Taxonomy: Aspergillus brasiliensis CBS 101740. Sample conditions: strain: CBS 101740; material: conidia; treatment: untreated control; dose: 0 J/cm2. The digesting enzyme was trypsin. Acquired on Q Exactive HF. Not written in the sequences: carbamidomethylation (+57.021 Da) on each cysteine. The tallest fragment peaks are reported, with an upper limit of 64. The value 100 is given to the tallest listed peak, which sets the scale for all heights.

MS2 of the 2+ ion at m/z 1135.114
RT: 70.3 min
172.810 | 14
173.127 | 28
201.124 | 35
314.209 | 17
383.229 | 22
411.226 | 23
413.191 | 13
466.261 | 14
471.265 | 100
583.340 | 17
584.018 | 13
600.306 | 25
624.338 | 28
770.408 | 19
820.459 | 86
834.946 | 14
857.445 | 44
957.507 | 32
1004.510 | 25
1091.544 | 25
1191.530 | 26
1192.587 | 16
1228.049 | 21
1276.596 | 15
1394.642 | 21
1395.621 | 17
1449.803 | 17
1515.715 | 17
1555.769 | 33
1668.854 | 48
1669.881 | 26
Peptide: SILSTVINDQLQHPVGGVTYK
Confidence: very likely
Molecular formula: C101H165N27O32 | Calculated monoisotopic mass: 2268.2114 Da | Bonds covered: 7 of 20 | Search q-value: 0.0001 | Species: Aspergillus brasiliensis | Neutral mass: 2268.213 Da | Order not fixed by the main ion series: S1-I2, S4-V6, I7-Q12, P14-V15, G16-V18, T19-K21
Assigned peaks:
820.459,y8
1668.854,y15
201.124,b2
957.507,y9
624.338,y6
173.127,a2
411.226,y3
383.229,b4-H2O
314.209,b3
583.340,b6-H2O
834.946,y15²⁺